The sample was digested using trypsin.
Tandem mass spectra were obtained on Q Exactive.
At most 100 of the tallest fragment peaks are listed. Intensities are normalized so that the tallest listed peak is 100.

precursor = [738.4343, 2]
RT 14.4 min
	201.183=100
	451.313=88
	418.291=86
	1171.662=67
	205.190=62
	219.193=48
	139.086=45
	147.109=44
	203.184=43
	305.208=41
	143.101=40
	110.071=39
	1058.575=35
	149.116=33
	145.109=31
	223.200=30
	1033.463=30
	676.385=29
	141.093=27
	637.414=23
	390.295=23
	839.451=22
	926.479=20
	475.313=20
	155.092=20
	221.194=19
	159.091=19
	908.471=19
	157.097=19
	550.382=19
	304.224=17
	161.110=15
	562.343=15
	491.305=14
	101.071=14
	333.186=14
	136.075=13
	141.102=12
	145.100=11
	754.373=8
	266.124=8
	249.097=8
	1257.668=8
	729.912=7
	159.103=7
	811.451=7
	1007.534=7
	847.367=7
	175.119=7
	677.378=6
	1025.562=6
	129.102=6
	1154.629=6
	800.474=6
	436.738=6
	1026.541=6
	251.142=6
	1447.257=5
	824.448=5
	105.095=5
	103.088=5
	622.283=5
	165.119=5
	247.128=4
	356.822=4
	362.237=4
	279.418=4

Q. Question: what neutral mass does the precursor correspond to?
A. With 1.00728 as the proton mass, (m/z − 1.00728) × 2 = 1474.854 Da.

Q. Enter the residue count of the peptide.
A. 8 residues in total.

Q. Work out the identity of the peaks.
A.
ion	m/z
immonium Y	136.075
whole tag	305.208
a1	390.295
b1	418.291
y1	451.313
b2	475.313
y2	550.382
b3	562.343
y3	637.414
b4	676.385
precursor-NH3++	729.912
y4	800.474
a5	811.451
b5	839.451
b6-H2O	908.471
b6	926.479
b7-H2O	1007.534
b7	1025.562
y7	1058.575

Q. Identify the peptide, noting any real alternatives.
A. [+304.2054]-IGSNYSVK[+304.2054] (confidence 99%)

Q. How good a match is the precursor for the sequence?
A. From the calculated m/z, 738.4375, an error of -4.4 ppm follows.

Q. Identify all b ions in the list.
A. b1, b2, b3, b4, b5, b6 and b7.

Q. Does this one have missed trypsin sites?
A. No missed sites.

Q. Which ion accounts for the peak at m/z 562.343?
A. What appears at m/z 562.343 is b3, namely the first 3 residues (IGS), charge 1+.